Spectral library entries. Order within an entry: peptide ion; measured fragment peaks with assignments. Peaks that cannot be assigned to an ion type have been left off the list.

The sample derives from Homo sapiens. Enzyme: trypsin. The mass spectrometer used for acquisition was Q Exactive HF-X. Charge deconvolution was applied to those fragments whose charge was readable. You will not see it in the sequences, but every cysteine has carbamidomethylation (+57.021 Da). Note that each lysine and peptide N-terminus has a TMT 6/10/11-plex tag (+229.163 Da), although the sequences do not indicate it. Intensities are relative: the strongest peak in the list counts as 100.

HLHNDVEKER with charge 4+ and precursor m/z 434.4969
<peaks>
- [110.0716] 100 "immonium H"
- [230.1710] 52 "whole tag"
- [367.2305] 39 "b1"
- [175.1195] 39 "y1"
- [480.3152] 20 "b2"
- [889.5331] 18 "y5"
- [589.3796] 16 "a3"
- [846.4435] 8 "b5"
- [339.2354] 7 "a1"
- [158.0929] 7 "y1-NH3"
- [112.0872] 6 "immonium R-NH3"
- [102.0551] 5 "immonium E"
- [661.4209] 5 "y3"
- [617.3734] 4 "b3"
</peaks>
Confidence: 99%

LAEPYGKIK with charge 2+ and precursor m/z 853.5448
<peaks>
- [1706.0892] 100 "precursor"
- [230.1710] 64 "whole tag"
- [1163.7590] 47 "y6"
- [543.3354] 28 "b3"
- [343.2552] 24 "b1"
- [414.2923] 19 "b2"
- [376.2768] 14 "y1"
- [315.2603] 13 "a1"
- [1363.8386] 12 "y8"
- [515.3405] 11 "a3"
- [1292.8015] 7 "y7"
- [903.6417] 7 "y4"
- [489.3614] 6 "y2"
- [1330.8188] 4 "b8"
- [1217.7325] 4 "b7"
- [609.3685] 4 "b7++"
- [386.2973] 4 "a2"
- [1345.8309] 4 "y8-H2O"
- [675.4044] 4 "int(PYGK)"
- [1274.7900] 3 "y7-H2O"
- [788.4883] 3 "int(PYGKI)"
- [803.4497] 3 "b5"
- [1066.7075] 3 "y5"
- [846.6208] 2 "y3"
- [1189.7321] 2 "a7"
- [640.3878] 2 "b4"
</peaks>
Confidence: 99%